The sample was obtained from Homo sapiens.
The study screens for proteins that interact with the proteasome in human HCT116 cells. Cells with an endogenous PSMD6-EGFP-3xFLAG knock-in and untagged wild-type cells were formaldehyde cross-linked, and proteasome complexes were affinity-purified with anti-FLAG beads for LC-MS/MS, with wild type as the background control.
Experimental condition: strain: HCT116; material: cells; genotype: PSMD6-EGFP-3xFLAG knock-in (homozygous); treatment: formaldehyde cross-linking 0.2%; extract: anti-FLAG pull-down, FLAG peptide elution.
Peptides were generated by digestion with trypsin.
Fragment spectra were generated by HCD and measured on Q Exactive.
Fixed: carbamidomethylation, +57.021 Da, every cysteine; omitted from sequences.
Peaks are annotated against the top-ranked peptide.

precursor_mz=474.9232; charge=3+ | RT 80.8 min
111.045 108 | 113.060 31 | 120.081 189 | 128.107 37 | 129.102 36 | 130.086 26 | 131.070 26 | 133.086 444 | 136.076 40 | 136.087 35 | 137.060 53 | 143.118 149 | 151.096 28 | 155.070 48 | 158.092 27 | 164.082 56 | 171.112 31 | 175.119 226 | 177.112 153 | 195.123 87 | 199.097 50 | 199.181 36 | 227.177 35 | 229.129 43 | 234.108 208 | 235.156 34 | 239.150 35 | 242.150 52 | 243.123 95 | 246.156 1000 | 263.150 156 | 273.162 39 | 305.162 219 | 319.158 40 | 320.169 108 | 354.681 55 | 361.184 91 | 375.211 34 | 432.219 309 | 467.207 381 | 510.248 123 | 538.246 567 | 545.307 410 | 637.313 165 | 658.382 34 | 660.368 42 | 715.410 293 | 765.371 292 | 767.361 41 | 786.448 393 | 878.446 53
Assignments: y(1) +R (175.119), y(2) +A (246.156), y(3) +D (361.184), y(4) +A (432.219), y(5) +L (545.307), y(6) +L (658.382), y(7) +G (715.410), y(8) +A (786.448), b(1) +[+26.0157]-H (164.082), b(2) +V (263.150), b(3) +G (320.169), b(4) +M[+15.9949] (467.207), b(4)^2+ (234.108), b(5) +A (538.246), b(6) +V (637.313), b(6)^2+ (319.158), b(7)^2+ +A (354.681), b(8) +G (765.371), b(9) +L (878.446), y(1)-NH3 (158.092), y(2)-NH3 (229.129), a(1) (136.087), a(2) (235.156), a(5) (510.248), internal AV-CO (143.118), internal AV (171.112), internal LL-CO (199.181), internal LL (227.177), internal AVA (242.150)
Match: [+26.0157]-HVGM[+15.9949]AVAGLLADAR (prob. 0.90)
PTMs: an acetaldehyde adduct on the N-terminus and oxidation on M4
Mass error: +2.0 ppm
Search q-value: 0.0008
Source protein: Proteasome subunit alpha type-3 (PSMA3, P25788)
Residues: 73-86
Taxon: Homo sapiens
Order not shown by the fragments: none